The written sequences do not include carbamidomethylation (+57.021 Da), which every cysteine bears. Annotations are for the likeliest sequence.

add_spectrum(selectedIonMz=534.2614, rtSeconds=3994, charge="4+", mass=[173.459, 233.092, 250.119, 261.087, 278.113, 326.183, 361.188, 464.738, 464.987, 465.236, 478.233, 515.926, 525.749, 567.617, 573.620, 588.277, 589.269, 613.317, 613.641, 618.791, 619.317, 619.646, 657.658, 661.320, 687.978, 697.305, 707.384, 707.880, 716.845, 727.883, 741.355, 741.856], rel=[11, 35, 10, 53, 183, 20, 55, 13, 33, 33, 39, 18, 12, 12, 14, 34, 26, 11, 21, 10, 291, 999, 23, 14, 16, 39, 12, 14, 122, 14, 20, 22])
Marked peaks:
y(10)++: 618.79
y(12)++ +PV: 716.85
y(12)+++: 478.23
y(13)+++ +L: 515.93
y(16)+++ +PN(deam)V: 619.65
y(16)++++: 464.99
y(17)+++ +N: 657.66
b(2) +YN: 278.11
b(5) +PN(deam)V: 589.27
b(2)-NH3: 261.09
a(2): 250.12
y(16)++++ isotope: 465.24
Leading candidate: YNPN(deam)VLPVQCTGKRDEDK (0.65)

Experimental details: Derived from Mus musculus. The sample: run type: fraction series; strain: C57BL/6; material: hippocampus; extract: synaptosome fraction; treatment: DSSO cross-linking; fraction: SCX fraction 18. Digested with trypsin. Acquisition details: instrument LTQ Orbitrap Elite, fragmentation CID.